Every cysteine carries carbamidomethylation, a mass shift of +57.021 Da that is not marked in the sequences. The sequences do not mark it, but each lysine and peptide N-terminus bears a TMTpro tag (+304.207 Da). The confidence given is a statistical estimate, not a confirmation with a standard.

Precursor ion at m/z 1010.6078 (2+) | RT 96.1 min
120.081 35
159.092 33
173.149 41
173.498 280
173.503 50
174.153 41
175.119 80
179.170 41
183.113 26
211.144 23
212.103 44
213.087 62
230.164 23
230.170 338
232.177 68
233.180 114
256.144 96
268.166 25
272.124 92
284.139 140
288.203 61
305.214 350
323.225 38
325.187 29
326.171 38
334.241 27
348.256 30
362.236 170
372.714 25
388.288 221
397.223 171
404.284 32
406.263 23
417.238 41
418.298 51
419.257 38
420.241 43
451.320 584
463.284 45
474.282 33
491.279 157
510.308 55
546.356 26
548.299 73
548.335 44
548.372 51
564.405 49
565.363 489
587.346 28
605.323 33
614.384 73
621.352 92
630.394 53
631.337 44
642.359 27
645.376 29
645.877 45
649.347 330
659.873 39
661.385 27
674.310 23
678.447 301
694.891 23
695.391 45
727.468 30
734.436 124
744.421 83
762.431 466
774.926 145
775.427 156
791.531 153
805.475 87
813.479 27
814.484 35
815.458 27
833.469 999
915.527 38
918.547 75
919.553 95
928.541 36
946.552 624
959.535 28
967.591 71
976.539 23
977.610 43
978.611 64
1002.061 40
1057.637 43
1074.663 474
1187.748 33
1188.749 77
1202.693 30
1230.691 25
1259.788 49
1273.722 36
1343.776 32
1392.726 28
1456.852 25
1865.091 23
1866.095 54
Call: GEGTLALPWLLNK, confident, 99%
PTMs: only the fixed ones; Mass error: -0.2 ppm; Explained intensity: 63%; Backbone bonds with an ion: 12 of 12; Protein's organism: Rattus norvegicus; Order taken from the database: none
Fragment annotation: 451.32 is y1 +K, 565.36 is y2 +N, 678.45 is y3 +L, 791.53 is y4 +L, 977.61 is y5 +W, 1074.66 is y6 +P, 1187.75 is y7 +L, 362.24 is b1 +G, 491.28 is b2 +E, 548.30 is b3 +G, 649.35 is b4 +T, 762.43 is b5 +L, 833.47 is b6 +A, 946.55 is b7 +L, 548.34 is y2-NH3, 1057.64 is y6-NH3, 631.34 is b4-H2O, 744.42 is b5-H2O, 815.46 is b6-H2O, 928.54 is b7-H2O, 334.24 is a1, 463.28 is a2, 621.35 is a4, 734.44 is a5, 805.48 is a6, 211.14 is LP internal, 256.14 is PW-CO internal, 284.14 is PW internal, 397.22 is LPW internal, 510.31 is LPWL internal, 159.09 is imm. W, 305.21 is tag ion

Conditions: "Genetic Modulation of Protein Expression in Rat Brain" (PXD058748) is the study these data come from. Sample species: Rattus norvegicus. Conditions of this sample: material: whole brain. Enzymatic digestion was performed using trypsin. MS2 spectra: HCD, acquired on Orbitrap Fusion.